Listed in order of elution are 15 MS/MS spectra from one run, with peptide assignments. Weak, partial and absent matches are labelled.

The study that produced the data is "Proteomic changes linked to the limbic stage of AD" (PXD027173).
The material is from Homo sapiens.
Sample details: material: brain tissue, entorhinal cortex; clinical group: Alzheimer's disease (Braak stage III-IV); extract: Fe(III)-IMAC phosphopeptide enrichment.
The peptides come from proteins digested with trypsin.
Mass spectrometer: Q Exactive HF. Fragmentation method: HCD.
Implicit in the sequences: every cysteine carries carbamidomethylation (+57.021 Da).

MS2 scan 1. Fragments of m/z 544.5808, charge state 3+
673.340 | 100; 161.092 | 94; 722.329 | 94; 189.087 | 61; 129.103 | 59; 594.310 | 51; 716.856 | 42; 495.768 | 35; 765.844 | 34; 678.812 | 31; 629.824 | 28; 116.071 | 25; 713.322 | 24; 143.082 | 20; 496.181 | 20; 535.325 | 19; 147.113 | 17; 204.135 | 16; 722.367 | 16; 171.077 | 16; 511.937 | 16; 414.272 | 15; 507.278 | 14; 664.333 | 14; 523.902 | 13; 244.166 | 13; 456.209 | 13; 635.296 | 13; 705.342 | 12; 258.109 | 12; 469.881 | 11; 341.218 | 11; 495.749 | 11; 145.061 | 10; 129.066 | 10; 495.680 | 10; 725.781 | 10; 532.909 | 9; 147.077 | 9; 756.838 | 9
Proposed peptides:
  TSSSSDDSKRS[+79.9663]PLGK | 0.70
  TSSSS[+79.9663]DDSKRSPLGK | 0.15
  TSSSSDDS[+79.9663]KRSPLGK | 0.10
The doubt is over which residue is modified.
Organism: Homo sapiens
Identified fragments, assuming the first:
  147.11 y1
  204.14 y2
  414.27 y4
  635.30 y11++
  678.81 y12++
  722.33 y13++
  765.84 y14++
  189.09 b2
  129.10 y1-H2O
  629.82 y12-H3PO4++
  673.34 y13-H3PO4++
  713.32 y13-H2O++
  716.86 y14-H3PO4++
  756.84 y14-H2O++
  171.08 b2-H2O
  258.11 b3-H2O
  161.09 a2

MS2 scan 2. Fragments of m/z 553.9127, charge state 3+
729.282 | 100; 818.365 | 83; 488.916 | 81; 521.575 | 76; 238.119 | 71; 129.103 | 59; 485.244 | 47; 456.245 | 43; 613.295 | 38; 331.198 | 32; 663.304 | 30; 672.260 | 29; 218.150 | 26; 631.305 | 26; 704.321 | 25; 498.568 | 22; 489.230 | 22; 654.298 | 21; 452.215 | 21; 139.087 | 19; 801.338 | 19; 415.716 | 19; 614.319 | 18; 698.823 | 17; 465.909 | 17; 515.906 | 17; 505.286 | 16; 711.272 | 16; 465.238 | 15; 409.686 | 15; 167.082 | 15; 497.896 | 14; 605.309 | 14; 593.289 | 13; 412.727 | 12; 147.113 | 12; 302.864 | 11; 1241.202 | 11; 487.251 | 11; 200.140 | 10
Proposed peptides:
  KSTGDSQNLGSSS[+79.9663]PSK | 0.80
  KSTGDSQNLGSS[+79.9663]SPSK | 0.15
The doubt is over which residue is modified.
Organism: Homo sapiens
Identified fragments, assuming the first:
  147.11 y1
  331.20 y3
  672.26 y6
  729.28 y7
  489.23 b5
  704.32 b7
  818.37 b8
  409.69 b8++
  129.10 y1-H2O
  487.25 y5-H3PO4
  631.31 y7-H3PO4
  711.27 y7-H2O
  801.34 b8-NH3

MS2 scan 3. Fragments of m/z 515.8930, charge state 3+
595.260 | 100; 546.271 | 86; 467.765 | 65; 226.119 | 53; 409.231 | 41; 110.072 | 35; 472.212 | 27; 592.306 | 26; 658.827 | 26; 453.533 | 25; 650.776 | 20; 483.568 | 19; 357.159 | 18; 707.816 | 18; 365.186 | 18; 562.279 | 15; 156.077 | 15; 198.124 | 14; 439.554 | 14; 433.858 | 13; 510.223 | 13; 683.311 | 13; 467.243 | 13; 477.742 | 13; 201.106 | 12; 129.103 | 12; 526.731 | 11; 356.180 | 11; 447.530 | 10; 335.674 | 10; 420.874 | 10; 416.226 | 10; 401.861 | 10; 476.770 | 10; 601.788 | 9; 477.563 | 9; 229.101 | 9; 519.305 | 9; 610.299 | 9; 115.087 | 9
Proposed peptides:
  MPQPSSGRES[+79.9663]PRH | 0.85
  anything else | 0.15
Chemical formula: C59H97N22O23PS
Intensity explained: 58%
Organism: Homo sapiens
Order taken from the database: P4-S10, P11-R12
Identified fragments:
  156.08 y1
  409.23 y3
  595.26 y10++
  707.82 y12++
  472.21 y12+++
  229.10 b2
  357.16 b3
  546.27 y10-H3PO4++
  610.30 y11-H3PO4++
  650.78 y11-NH3++
  658.83 y12-H3PO4++
  201.11 a2
  510.22 p-NH3+++
  198.12 internal PQ-CO
  226.12 internal PQ
  110.07 imm(H)

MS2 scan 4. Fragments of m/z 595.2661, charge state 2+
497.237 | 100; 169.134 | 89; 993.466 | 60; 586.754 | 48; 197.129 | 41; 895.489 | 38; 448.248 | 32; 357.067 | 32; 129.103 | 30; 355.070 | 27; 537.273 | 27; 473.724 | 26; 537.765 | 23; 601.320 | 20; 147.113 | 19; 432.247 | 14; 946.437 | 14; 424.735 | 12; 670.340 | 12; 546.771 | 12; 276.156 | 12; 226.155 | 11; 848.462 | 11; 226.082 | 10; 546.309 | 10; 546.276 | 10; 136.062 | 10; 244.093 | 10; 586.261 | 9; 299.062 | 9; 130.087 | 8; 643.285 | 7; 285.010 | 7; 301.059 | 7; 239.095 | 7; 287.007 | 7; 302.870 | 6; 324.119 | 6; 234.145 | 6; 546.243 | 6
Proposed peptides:
  QDPLHS[+79.9663]PTSK | 0.90
Chemical formula: C47H77N14O20P
Intensity explained: 28%
Organism: Homo sapiens
Order taken from the database: Q1-D2, P3-S6, P7-T8
Identified fragments:
  147.11 y1
  234.15 y2
  432.25 y4
  946.44 y8
  473.72 y8++
  244.09 b2
  129.10 y1-H2O
  130.09 y1-NH3
  848.46 y8-H3PO4
  424.74 y8-H3PO4++
  226.08 b2-H2O
  324.12 b3-NH3
  546.28 p-H3PO4++
  586.26 p-H2O++
  586.75 p-NH3++

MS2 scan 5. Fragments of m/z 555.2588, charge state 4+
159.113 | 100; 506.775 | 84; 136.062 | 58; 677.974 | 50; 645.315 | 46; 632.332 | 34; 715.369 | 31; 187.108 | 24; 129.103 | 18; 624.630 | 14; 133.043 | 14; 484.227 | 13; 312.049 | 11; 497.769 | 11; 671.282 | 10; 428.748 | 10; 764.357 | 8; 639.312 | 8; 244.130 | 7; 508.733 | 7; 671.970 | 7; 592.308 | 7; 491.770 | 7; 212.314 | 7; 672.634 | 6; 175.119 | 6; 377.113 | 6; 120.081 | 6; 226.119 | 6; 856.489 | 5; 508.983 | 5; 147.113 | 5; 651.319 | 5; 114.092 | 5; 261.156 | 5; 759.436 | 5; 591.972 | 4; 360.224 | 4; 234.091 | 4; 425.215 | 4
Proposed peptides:
  SVCTDKPS[+79.9663]PGERPSLSQHR | 0.90
Chemical formula: C87H145N30O34PS
Intensity explained: 46%
Organism: Homo sapiens
Order taken from the database: S1-V2, T4-K6, P7-S8, P9-H18
Identified fragments:
  175.12 y1
  632.33 y11++
  764.36 y13++
  624.63 y16+++
  677.97 y17+++
  508.73 y17++++
  187.11 b2
  715.37 y13-H3PO4++
  159.11 a2
  244.13 internal DK
  377.11 internal CTD
  133.04 imm(C(cam))
  508.98 y17++++ 13C

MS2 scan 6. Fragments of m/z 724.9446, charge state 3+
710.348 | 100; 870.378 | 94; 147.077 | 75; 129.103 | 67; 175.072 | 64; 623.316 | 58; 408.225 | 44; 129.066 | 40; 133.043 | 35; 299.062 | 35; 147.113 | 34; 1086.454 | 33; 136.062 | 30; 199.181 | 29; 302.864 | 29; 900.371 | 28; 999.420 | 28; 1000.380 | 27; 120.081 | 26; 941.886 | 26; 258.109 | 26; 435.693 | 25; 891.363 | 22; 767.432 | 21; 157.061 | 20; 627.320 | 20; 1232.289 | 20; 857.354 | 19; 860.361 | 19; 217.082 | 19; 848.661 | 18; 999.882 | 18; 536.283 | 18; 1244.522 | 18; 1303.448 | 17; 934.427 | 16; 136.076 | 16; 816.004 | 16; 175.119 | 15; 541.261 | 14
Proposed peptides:
  SSTSS[+79.9663]DHFSASECSSQGGFK | 0.60
  SSTS[+79.9663]SDHFSASECSSQGGFK | 0.25
  SSTSSDHFS[+79.9663]ASECSSQGGFK | 0.10
The doubt is over which residue is modified.
Organism: Homo sapiens
Identified fragments, assuming the first:
  147.11 y1
  408.23 y4
  536.28 y5
  623.32 y6
  710.35 y7
  870.38 y8
  435.69 y8++
  999.42 y9
  1086.45 y10
  1244.52 y12
  999.88 y18++
  175.07 b2
  1303.45 b12
  129.10 y1-H2O
  900.37 y17-H3PO4++
  157.06 b2-H2O
  258.11 b3-H2O
  147.08 a2
  217.08 internal SE
  120.08 imm(F)
  133.04 imm(C(cam))
  1000.38 y18++ 13C

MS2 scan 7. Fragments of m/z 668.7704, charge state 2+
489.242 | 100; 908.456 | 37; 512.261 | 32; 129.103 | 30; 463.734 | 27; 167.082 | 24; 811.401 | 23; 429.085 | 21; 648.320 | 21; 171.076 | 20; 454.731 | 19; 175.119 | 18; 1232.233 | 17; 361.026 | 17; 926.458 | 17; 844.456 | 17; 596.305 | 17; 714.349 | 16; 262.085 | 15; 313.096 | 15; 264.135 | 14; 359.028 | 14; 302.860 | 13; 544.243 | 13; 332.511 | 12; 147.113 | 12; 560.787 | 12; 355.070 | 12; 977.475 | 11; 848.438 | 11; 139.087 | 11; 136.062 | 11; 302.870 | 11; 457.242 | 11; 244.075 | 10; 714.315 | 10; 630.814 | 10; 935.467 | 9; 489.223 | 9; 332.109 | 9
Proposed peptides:
  CTS[+79.9663]PPGLSYM[+15.9949]K | 0.99
Chemical formula: C53H86N13O21PS2
Intensity explained: 45%
Organism: Homo sapiens
Order taken from the database: C1-T2, G6-L7, S8-M10
Identified fragments:
  147.11 y1
  544.24 y4
  714.35 y6
  811.40 y7
  908.46 y8
  454.73 y8++
  262.09 b2
  429.09 b3
  129.10 y1-H2O
  844.46 y8-CH4SO
  977.48 y9-H3PO4
  489.24 y9-H3PO4++
  244.08 b2-H2O

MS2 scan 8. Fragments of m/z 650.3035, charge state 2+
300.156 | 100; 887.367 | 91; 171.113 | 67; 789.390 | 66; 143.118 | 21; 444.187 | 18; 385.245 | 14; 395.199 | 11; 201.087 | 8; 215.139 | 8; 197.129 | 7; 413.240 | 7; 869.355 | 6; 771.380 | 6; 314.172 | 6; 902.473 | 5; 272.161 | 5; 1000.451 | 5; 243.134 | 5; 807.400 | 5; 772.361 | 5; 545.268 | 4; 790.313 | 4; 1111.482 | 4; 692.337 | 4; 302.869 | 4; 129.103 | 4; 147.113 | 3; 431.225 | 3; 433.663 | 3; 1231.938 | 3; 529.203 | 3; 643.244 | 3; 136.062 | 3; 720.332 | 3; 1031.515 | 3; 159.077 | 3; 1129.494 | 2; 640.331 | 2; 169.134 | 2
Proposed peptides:
  VAEIPFNS[+79.9663]TNK | 0.65
  VAEIPFNST[+79.9663]NK | 0.35
The doubt is over which residue is modified.
Identified fragments, assuming the first:
  147.11 y1
  529.20 y4
  643.24 y5
  790.31 y6
  887.37 y7
  444.19 y7++
  1000.45 y8
  1129.49 y9
  171.11 b2
  300.16 b3
  413.24 b4
  129.10 y1-H2O
  431.23 y4-H3PO4
  545.27 y5-H3PO4
  692.34 y6-H3PO4
  789.39 y7-H3PO4
  869.36 y7-H2O
  395.20 y7-H3PO4++
  902.47 y8-H3PO4
  1031.52 y9-H3PO4
  1111.48 y9-H2O
  143.12 a2
  272.16 a3
  385.25 a4
  201.09 internal AE
  215.14 internal EI-CO
  243.13 internal EI
  314.17 internal AEI

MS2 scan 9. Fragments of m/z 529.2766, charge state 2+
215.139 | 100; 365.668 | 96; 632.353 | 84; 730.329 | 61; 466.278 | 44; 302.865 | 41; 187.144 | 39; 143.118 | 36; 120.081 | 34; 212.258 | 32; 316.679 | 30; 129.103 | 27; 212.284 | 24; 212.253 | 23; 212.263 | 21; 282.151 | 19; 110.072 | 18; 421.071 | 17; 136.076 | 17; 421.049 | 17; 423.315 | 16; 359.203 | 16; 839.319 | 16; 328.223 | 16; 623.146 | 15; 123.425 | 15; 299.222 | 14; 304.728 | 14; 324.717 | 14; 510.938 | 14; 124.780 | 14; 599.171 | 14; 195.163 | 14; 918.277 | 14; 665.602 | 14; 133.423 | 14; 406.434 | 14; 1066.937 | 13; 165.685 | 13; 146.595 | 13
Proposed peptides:
  LTLAQLY[+79.9663]R | 0.35
  TLIPS[+79.9663]PPPR | 0.10
  anything else | 0.55
More than one peptide fits the precursor and some of the fragments.
Identified fragments, assuming the first:
  730.33 y5
  365.67 y5++
  215.14 b2
  328.22 b3
  187.14 a2
  136.08 imm(Y)

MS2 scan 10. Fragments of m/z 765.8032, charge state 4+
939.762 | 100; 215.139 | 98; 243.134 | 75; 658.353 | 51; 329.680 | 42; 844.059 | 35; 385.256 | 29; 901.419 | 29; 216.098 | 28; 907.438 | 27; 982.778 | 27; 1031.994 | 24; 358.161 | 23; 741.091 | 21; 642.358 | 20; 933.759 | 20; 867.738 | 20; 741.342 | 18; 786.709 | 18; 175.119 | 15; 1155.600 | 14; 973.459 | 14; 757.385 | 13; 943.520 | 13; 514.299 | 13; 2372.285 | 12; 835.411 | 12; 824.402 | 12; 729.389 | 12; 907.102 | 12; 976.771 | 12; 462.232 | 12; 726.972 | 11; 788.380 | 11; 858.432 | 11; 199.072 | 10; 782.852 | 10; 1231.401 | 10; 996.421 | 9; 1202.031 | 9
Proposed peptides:
  SQS[+79.9663]DLDDQHDYDSVASDEDTDQEPLR | 0.35
  SQSDLDDQHDYDS[+79.9663]VASDEDTDQEPLR | 0.25
  SQSDLDDQHDYDSVAS[+79.9663]DEDTDQEPLR | 0.20
  SQSDLDDQHDY[+79.9663]DSVASDEDTDQEPLR | 0.10
The doubt is over which residue is modified.
Organism: Homo sapiens
Identified fragments, assuming the first:
  175.12 y1
  385.26 y3
  514.30 y4
  642.36 y5
  757.39 y6
  858.43 y7
  973.46 y8
  216.10 b2
  199.07 b2-NH3

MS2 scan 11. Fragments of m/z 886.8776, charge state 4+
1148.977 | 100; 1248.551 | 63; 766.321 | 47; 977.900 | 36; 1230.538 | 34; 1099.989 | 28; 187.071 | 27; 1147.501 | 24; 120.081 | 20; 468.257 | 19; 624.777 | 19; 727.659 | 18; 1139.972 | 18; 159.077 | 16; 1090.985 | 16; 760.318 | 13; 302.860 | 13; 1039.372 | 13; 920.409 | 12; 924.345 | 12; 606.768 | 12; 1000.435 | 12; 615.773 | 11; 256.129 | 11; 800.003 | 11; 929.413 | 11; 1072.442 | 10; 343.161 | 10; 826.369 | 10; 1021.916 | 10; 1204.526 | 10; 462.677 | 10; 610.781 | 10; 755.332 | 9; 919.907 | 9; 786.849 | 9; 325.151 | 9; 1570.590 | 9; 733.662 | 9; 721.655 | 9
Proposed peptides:
  GEGSSSLHASSFTPGTSPTSVSSLDEDSDSS[+79.9663]PSHK | 0.60
  GEGSSSLHASSFTPGTSPTSVSSLDEDSDS[+79.9663]SPSHK | 0.15
  GEGSSSLHASSFTPGTSPTSVSSLDEDS[+79.9663]DSSPSHK | 0.15
The doubt is over which residue is modified.
Organism: Homo sapiens
Identified fragments, assuming the first:
  468.26 y4
  924.35 y8
  462.68 y8++
  1039.37 y9
  1570.59 y14
  977.90 y18++
  1148.98 y22++
  766.32 y22+++
  800.00 y23+++
  187.07 b2
  755.33 b8
  826.37 b9
  1000.44 b11
  1147.50 b12
  1248.55 b13
  624.78 b13++
  1099.99 y22-H3PO4++
  1139.97 y22-H2O++
  1230.54 b13-H2O
  615.77 b13-H2O++
  786.85 b17-H2O++
  929.41 b20-H2O++
  159.08 a2
  256.13 internal TPG
  343.16 internal PGTS
  120.08 imm(F)

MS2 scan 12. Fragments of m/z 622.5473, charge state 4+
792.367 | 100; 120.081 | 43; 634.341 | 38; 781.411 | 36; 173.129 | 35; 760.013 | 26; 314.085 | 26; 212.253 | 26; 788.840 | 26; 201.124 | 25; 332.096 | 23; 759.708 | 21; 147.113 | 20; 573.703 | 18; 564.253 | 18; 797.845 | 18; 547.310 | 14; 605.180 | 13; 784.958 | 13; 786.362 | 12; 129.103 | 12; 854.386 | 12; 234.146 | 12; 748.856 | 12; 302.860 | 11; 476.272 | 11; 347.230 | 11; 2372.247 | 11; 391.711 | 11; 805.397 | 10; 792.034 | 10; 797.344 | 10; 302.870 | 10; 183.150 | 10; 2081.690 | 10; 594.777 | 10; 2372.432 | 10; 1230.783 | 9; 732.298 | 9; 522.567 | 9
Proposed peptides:
  LPSDTEKEDRS[+79.9663]PSAIFSAELSK | 0.55
  LPS[+79.9663]DTEKEDRSPSAIFSAELSK | 0.15
  LPSDTEKEDRSPS[+79.9663]AIFSAELSK | 0.10
  LPSDT[+79.9663]EKEDRSPSAIFSAELSK | 0.05
The doubt is over which residue is modified.
Organism: Homo sapiens
Identified fragments, assuming the first:
  147.11 y1
  234.15 y2
  347.23 y3
  476.27 y4
  547.31 y5
  634.34 y6
  781.41 y7
  792.03 y21+++
  797.34 b14++
  129.10 y1-H2O
  183.15 a2
  120.08 imm(F)
  797.85 b14++ 13C

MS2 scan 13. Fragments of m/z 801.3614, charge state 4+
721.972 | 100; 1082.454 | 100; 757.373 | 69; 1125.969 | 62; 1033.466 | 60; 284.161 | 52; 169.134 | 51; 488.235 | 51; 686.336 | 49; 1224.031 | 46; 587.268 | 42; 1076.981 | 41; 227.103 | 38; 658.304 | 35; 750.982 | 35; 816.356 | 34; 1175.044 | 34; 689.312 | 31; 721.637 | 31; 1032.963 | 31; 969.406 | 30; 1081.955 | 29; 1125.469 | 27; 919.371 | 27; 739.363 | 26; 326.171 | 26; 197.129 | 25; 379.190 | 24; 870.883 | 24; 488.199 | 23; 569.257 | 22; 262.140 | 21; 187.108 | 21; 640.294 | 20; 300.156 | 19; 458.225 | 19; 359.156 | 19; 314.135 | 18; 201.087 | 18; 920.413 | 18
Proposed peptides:
  VSAEAEVAPVSPEVTQEVVEEHCAS[+79.9663]PEDK | 0.70
  VSAEAEVAPVSPEVT[+79.9663]QEVVEEHCASPEDK | 0.15
The doubt is over which residue is modified.
Organism: Homo sapiens
Identified fragments, assuming the first:
  262.14 y2
  488.24 y4
  919.37 y15++
  1081.96 y18++
  721.64 y18+++
  1125.47 y19++
  187.11 b2
  458.23 b5
  587.27 b6
  686.34 b7
  757.37 b8
  1032.96 y18-H3PO4++
  569.26 b6-H2O
  739.36 b8-H2O
  284.16 internal PVS
  300.16 internal AEV
  314.14 internal SPE
  326.17 internal PEV
  359.16 internal TQE
  1033.47 y18-H3PO4++ 13C
  1125.97 y19++ 13C

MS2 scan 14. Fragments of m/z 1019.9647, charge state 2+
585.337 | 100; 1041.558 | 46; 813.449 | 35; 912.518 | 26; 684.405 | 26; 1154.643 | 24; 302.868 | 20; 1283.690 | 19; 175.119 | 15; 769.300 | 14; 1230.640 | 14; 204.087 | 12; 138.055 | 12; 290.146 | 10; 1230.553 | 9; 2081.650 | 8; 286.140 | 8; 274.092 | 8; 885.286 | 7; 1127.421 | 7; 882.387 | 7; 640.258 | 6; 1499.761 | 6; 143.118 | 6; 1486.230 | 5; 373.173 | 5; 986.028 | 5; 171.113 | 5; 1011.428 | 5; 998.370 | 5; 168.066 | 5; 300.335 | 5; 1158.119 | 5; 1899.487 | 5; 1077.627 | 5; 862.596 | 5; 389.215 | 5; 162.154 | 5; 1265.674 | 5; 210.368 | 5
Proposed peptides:
  AVDSS[+79.9663]SEEIEVEVPVVDR | 0.90
Chemical formula: C82H136N21O37P
Intensity explained: 69%
Organism: Homo sapiens
Order taken from the database: A1-V2, S6-E7, P14-V15
Identified fragments:
  175.12 y1
  290.15 y2
  389.22 y3
  585.34 y5
  684.41 y6
  813.45 y7
  912.52 y8
  1041.56 y9
  1154.64 y10
  1283.69 y11
  1499.76 y13
  171.11 b2
  286.14 b3
  373.17 b4
  885.29 b8
  998.37 b9
  1127.42 b10
  1265.67 y11-H2O
  143.12 a2

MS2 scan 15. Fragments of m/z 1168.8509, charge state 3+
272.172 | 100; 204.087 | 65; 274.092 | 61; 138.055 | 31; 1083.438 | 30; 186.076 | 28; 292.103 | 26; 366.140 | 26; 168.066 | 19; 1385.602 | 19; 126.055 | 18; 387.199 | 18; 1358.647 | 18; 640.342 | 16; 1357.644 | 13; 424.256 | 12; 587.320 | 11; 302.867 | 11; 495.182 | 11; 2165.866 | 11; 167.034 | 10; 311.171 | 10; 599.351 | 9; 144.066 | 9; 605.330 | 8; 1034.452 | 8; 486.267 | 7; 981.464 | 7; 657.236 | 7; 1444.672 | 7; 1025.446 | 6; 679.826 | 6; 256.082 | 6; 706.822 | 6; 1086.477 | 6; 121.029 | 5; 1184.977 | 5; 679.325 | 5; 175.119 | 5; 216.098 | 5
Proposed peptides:
  SQSVS[+79.9663]PTSFLTISNEGSEESPCSADDLLVDPR | 0.55
  SQS[+79.9663]VSPTSFLTISNEGSEESPCSADDLLVDPR | 0.15
  anything else | 0.30
The doubt is over which residue is modified.
Identified fragments, assuming the first:
  175.12 y1
  272.17 y2
  387.20 y3
  486.27 y4
  599.35 y5
  1357.64 y12
  679.33 y12++
  1444.67 y13
  216.10 b2
  679.83 y12++ 13C
  1358.65 y12 13C